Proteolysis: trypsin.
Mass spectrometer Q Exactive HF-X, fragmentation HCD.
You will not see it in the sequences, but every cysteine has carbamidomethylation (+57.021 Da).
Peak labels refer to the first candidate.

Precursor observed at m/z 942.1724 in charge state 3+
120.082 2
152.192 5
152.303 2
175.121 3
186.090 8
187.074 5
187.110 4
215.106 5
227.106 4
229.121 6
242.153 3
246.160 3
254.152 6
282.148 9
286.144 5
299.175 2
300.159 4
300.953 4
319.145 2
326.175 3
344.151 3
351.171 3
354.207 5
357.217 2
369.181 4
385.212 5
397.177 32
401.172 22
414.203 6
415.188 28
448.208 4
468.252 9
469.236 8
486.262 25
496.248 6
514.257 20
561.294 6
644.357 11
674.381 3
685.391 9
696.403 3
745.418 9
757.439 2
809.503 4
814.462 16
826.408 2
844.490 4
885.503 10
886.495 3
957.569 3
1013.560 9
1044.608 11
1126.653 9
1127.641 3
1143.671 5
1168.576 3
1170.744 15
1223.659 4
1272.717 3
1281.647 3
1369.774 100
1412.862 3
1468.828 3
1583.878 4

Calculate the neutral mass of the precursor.
The neutral mass is 2823.495 Da, from (m/z − 1.00728) × 3.

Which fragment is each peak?
175.121 (y1 +R), 246.160 (y2 +A), 644.357 (y6), 757.439 (y7 +L), 814.462 (y8 +G), 885.503 (y9 +A), 1013.560 (y10 +Q), 1126.653 (y11 +L), 186.090 (b2 +AN), 299.175 (b3 +I), 414.203 (b4 +D), 826.408 (b8), 1168.576 (b11 +DQV), 1281.647 (b12 +I), 282.148 (b3-NH3), 397.177 (b4-NH3), 242.153 (int AGL), 319.145 (int FGN), 326.175 (int IDP), 120.082 (Imm-F)

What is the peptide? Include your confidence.
ANIDPESVDQVIFGNVLQAGLGQNVAR
Estimated probability: 99%

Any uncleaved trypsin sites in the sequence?
No missed cleavages.